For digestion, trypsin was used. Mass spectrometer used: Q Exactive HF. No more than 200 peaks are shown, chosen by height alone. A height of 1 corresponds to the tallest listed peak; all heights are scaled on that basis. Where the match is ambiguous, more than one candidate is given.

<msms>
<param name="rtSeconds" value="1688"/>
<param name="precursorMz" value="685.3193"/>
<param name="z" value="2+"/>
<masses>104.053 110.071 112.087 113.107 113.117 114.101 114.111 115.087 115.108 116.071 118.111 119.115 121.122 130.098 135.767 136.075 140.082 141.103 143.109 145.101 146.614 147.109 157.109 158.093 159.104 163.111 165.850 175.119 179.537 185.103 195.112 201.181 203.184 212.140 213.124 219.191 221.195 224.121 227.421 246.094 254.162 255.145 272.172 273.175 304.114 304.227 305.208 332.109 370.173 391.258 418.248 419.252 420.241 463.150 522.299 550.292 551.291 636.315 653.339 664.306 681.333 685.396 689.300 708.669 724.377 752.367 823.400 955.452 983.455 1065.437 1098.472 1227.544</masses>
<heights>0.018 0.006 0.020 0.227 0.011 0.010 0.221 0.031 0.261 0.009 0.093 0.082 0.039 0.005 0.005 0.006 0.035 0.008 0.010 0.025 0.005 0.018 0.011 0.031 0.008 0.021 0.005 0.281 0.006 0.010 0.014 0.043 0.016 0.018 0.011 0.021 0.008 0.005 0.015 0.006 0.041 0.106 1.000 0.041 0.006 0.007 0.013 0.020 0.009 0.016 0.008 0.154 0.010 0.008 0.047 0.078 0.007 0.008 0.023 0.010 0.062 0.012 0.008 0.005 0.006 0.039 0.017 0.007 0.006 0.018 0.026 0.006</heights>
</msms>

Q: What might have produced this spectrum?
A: (+304.21)-NMMAAC(+57.02)DPR, near certain, 99%

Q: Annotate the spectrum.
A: 104.053 is immonium M, 112.087 is immonium R-NH3, 113.107 is tag reporter, 113.117 is tag reporter, 114.111 is tag reporter, 115.108 is tag reporter, 118.111 is tag reporter, 119.115 is tag reporter, 121.122 is tag reporter, 157.109 is y1-H2O, 158.093 is y1-NH3, 175.119 is y1, 254.162 is y2-H2O, 255.145 is y2-NH3, 272.172 is y2, 273.175 is y2 isotope, 305.208 is cleaved tag, 370.173 is y3-NH3, 391.258 is a1, 419.252 is b1, 522.299 is a2, 550.292 is b2, 551.291 is b2 isotope, 653.339 is a3, 664.306 is b3-NH3, 681.333 is b3, 689.300 is y6, 724.377 is a4, 752.367 is b4, 823.400 is b5, 983.455 is b6, 1098.472 is b7

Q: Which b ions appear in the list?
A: b1, b2, b3, b4, b5, b6 and b7.